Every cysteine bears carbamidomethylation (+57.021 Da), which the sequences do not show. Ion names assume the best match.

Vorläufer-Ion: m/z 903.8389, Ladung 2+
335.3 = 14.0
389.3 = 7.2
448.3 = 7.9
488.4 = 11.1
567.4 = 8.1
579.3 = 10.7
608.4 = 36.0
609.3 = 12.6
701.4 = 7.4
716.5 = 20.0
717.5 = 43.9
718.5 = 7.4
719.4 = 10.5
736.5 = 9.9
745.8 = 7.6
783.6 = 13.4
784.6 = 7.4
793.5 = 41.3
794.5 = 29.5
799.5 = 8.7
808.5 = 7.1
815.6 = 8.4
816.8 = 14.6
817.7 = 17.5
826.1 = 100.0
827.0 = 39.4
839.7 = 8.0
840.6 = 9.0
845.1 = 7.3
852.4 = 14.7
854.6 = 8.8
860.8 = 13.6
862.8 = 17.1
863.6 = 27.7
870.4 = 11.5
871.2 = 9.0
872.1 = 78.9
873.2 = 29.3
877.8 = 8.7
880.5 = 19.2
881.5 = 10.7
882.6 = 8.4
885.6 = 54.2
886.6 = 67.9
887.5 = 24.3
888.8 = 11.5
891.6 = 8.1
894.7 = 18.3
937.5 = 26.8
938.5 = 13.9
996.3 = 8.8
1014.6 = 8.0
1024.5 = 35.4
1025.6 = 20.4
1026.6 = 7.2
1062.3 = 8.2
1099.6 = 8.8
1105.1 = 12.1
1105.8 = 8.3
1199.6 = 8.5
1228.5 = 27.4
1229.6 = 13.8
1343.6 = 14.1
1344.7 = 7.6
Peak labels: 335.3 [y2]; 448.3 [y3]; 579.3 [b5]; 608.4 [y4]; 609.3 [y4 isotope]; 719.4 [y5-NH3]; 736.5 [y5]; 745.8 [y13(2+)]; 793.5 [y6]; 826.1 [y14(2+)]; 852.4 [b8-H2O]; 870.4 [b8]; 880.5 [y7]; 881.5 [y7 isotope]; 937.5 [y8]; 938.5 [y8 isotope]; 1014.6 [b10]; 1024.5 [y9]; 1025.6 [y9 isotope]; 1199.6 [b12]; 1228.5 [y11]; 1229.6 [y11 isotope]; 1343.6 [y12]; 1344.7 [y12 isotope]
Possible peptides:
1. GVCM[+15.9949]DGM[+15.9949]SGSGQCLCR: 99%
Monoisotopic mass: 1805.6623 Da; Backbone bonds with an ion: 12 of 15; From protein: Stabilin-1 (STAB1, Q9NY15); Taxon: Homo sapiens; Order not shown by the fragments: G1-V2, G6-M7, C15-R16

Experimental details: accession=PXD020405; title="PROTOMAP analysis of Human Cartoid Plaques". The sample derives from Homo sapiens. Sample conditions: material: carotid atherosclerotic plaque tissue; clinical group: carotid atherosclerosis; method: SDS-PAGE in-gel tryptic digest, label-free LC-MS/MS; fraction: gel band 4. Protein digestion was performed with trypsin. Frag. method: CID. MS2 resolution: low (0.5 m/z tolerance).